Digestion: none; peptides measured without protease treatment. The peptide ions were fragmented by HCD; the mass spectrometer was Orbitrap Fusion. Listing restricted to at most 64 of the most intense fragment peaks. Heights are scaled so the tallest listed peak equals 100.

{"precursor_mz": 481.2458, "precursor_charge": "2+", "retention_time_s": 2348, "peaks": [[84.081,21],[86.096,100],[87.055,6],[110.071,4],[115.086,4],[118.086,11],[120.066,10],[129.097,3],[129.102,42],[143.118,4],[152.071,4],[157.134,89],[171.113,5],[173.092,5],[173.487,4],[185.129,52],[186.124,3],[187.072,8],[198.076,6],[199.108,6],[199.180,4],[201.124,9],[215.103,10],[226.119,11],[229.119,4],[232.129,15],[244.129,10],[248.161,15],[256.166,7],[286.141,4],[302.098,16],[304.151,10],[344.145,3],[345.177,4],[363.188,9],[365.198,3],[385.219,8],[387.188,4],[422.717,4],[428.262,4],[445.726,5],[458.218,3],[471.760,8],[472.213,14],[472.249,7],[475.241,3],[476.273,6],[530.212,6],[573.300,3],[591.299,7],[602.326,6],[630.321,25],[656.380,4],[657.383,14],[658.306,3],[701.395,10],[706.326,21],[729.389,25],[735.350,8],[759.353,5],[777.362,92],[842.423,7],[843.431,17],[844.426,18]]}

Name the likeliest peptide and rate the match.
ALADDIDKT - 0.99

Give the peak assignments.
- 120.066: y1
- 248.161: y2
- 363.188: y3
- 476.273: y4
- 591.299: y5
- 706.326: y6
- 777.362: y7
- 445.726: y8^2+
- 185.129: b2
- 256.166: b3
- 842.423: b8
- 345.177: y3-H2O
- 759.353: y7-H2O
- 157.134: a2
- 187.072: int AD
- 201.124: int DI-CO
- 229.119: int DI
- 244.129: int DK
- 302.098: int ADD
- 344.145: int DDI
- 84.081: imm(K-NH3)
- 86.096: imm(L/I)
Looks chimeric with: RLDSTGVNV (2+), giving y1 118.086, y2 232.129, b3 385.219, b4 472.249, b5 573.300, b6 630.321, b7 729.389, b8 843.431